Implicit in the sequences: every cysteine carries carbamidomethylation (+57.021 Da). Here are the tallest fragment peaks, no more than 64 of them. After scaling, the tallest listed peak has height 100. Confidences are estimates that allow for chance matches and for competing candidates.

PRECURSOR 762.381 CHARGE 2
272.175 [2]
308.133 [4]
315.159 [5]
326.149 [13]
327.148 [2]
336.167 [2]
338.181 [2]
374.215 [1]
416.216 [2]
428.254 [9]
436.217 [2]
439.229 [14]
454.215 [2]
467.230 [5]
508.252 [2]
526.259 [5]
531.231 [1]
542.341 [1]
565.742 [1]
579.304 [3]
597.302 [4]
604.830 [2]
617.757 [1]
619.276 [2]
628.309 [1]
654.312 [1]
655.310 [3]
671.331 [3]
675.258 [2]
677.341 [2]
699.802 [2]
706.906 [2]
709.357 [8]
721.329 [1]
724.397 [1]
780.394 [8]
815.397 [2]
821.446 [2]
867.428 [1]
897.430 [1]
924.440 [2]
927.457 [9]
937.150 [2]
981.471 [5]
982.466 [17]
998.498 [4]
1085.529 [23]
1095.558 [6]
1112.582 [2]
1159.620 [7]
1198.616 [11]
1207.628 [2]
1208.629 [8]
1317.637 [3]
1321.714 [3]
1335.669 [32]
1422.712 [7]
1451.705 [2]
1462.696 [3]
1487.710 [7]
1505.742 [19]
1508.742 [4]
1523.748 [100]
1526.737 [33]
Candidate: TSHLSAFAELEYR (confidence 99%)
PTMs: none | Chemical formula: C68H102N18O22 | Calculated mass: 1522.7416 Da | Cleavages seen: 10 of 12 | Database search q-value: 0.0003 | Protein match: Outer membrane protein beta-barrel domain-containing protein (Fjoh_1311, A5FKD0) | Cleavage: one end was not made by the enzyme | Residues whose order the peaks leave open: E9-L10, Y12-R13
Explained peaks: 308.133: b3-H2O | 326.149: b3 | 338.181: y2 | 439.229: b4 | 467.230: y3 | 508.252: b5-H2O | 526.259: b5 | 597.302: b6 | 709.357: y5 | 780.394: y6 | 815.397: b8 | 927.457: y7 | 981.471: y8-NH3 | 998.498: y8 | 1085.529: y9 | 1198.616: y10 | 1317.637: y11-H2O | 1335.669: y11 | 1422.712: y12 | 1523.748: precursor

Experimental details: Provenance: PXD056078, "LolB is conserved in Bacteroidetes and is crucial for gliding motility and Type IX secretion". Source organism: Flavobacterium johnsoniae. Membranes pelleted by ultracentrifugation, inner membrane solubilized with N-lauroylsarcosine; FASP trypsin digestion; nanoElute2 60 min gradient, C18 25 cm column; timsTOF Pro PASEF; PEAKS label-free quantification. The protease used was trypsin. The instrument was timsTOF Pro.